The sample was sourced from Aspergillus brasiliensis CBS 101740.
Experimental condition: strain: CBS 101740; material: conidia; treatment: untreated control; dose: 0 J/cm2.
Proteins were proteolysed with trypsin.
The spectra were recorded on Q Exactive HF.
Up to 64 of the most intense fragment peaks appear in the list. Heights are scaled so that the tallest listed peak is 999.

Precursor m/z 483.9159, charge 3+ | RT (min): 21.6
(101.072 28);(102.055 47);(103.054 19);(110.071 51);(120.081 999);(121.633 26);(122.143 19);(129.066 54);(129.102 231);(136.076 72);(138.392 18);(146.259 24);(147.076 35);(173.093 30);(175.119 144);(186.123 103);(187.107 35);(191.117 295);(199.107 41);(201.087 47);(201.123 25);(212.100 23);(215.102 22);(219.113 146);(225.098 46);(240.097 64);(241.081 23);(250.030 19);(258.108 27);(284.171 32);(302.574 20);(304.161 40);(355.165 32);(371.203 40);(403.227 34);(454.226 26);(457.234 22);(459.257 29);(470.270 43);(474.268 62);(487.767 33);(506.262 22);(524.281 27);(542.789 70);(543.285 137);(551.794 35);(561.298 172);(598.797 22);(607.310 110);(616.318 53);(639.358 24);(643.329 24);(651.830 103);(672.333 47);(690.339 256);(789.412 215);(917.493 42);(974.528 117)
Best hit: FAEQGKVESAVER, 0.99
PTMs: none; Molecular formula: C62H100N18O22; Precursor error: -0.1 ppm; Bonds covered: 12 of 12; Source protein: 40S ribosomal protein S8 (ASPBRDRAFT_193785, A0A1L9UTP4); Measured neutral mass: 1448.726 Da
Peak labels: 175.12 y1; 304.16 y2; 403.23 y3; 474.27 y4; 561.30 y5; 690.34 y6; 789.41 y7; 917.49 y8; 459.26 y8++; 974.53 y9; 487.77 y9++; 551.79 y10++; 616.32 y11++; 651.83 y12++; 219.11 b2; 457.23 y4-NH3; 543.29 y5-H2O; 672.33 y6-H2O; 542.79 y10-H2O++; 607.31 y11-H2O++; 643.33 b6-H2O; 191.12 a2; 173.09 internal-AE-CO; 186.12 internal-GK; 201.09 internal-AE; 240.10 internal-EQ-H2O; 258.11 internal-EQ; 101.07 immonium Q; 102.06 immonium E; 120.08 immonium F